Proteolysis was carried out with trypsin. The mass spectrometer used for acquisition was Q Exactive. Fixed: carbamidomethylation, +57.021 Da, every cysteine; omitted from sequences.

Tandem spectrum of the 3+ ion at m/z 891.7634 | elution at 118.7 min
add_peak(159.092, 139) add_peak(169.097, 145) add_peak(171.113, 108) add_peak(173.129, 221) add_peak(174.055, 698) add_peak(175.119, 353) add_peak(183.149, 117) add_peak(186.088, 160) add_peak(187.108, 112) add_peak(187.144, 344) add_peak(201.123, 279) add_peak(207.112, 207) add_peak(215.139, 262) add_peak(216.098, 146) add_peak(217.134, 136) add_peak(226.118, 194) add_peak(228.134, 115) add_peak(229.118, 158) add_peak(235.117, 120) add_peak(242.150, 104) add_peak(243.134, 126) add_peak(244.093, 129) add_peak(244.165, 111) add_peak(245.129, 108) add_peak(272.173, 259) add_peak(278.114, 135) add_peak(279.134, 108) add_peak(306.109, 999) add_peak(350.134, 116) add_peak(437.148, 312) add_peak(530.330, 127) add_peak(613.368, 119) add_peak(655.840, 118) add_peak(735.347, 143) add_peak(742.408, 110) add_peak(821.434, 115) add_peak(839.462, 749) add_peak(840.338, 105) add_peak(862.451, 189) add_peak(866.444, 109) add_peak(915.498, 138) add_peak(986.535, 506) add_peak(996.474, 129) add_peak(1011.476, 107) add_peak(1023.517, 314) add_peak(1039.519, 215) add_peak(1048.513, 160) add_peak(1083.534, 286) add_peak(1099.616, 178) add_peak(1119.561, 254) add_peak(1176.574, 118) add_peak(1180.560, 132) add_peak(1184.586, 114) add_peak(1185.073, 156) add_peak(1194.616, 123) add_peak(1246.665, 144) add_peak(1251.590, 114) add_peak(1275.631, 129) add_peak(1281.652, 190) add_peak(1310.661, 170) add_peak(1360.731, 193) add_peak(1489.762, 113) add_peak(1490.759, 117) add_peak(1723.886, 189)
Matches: {"SW(+31.99)MAAQDQPHENFIFPEEVLPR": "85%"}
Mods: dioxidation on W2
Chemical formula: C120H173N31O37S
Theoretical neutral mass: 2672.2329 Da
Matched intensity: 52%
Backbone bonds with an ion: 13 of 21
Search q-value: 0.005
Order taken from the database: S1-W2, A5-Q8, P9-H10, N12-F13, E18-L20
Fragment matches:
imm W 159.092
y1 175.119
int. EV-CO 201.123
int. QD-CO 216.098
int. FP-CO 217.134
int. QP 226.118
int. EV 229.118
int. PH 235.117
int. QD 244.093
int. FP 245.129
y2 272.173
a2 278.114
b2 306.109
b3 437.148
y5 613.368
y6 742.408
y7 839.462
y14²⁺ 862.451
y8 986.535
y17-NH3²⁺ 1039.519
y18²⁺ 1083.534
y9 1099.616
y20²⁺ 1184.586
y11 1360.731
y12 1489.762
y12 13C 1490.759
y14 1723.886